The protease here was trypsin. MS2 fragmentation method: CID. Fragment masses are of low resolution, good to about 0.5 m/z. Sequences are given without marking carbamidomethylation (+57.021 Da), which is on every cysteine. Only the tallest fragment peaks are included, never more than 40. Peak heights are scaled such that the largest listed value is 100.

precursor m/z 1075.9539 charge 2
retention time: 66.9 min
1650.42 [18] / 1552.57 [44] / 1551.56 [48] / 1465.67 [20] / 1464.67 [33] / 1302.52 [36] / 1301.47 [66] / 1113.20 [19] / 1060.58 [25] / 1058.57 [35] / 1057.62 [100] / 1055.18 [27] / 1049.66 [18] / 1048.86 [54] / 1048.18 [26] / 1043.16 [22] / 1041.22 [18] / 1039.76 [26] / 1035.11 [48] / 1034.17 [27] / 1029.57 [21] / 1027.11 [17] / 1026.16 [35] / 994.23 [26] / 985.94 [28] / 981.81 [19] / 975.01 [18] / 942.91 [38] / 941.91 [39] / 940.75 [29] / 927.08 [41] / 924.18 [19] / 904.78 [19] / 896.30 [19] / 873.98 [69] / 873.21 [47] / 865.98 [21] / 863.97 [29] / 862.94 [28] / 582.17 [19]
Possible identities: {"GIGDGTVSYGMDDADDIYMR": "90%"}
Modified residues: none | Elemental formula: C89H135N23O35S2 | Monoisotopic mass: 2149.8932 Da | Order not shown by the fragments: G1-D4, G5-T6, G10-M11, D12-R20
Peak labels:
1113.20	y9+
1301.47	y11+
1464.67	y12+
1551.56	y13+
1650.42	y14+
904.78	y16++
582.17	y4+ or b7-H2O+
1302.52	y11+ M+1
1465.67	y12+ M+1
1552.57	y13+ M+1